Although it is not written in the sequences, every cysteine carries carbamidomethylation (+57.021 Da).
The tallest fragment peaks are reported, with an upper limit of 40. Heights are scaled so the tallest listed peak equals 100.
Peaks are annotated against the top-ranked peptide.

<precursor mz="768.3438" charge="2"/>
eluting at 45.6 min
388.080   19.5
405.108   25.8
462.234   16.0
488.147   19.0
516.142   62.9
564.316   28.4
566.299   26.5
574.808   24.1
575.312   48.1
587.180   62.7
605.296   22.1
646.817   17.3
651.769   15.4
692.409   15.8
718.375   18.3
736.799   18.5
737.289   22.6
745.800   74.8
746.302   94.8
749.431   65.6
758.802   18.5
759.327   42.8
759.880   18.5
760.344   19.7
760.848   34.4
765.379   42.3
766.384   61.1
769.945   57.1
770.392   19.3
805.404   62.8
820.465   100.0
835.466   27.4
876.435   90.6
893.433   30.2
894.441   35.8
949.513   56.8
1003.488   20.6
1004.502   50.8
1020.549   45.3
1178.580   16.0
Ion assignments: y4 (564.316); y5 +K (692.409); y6 +G (749.431); y7 +A (820.465); y8 +E (949.513); y9 +A (1020.549); y10++ +Q(-17.03) (566.299); b3 +CED (405.108); b4 +Q(-17.03) (516.142); b5 +A (587.180); a4 (488.147); GKEF internal (462.234)
Peptide: CEDQ(-17.03)AEAGKEFLR (likely)

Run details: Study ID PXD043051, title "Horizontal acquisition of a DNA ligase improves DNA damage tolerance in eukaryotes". The sample material stems from Adineta vaga. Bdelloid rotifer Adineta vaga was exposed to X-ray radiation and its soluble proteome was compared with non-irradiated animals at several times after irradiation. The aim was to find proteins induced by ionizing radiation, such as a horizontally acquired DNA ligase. Experimental condition: material: whole animal soluble protein extract. The proteins were cleaved with trypsin. Measured on timsTOF Pro.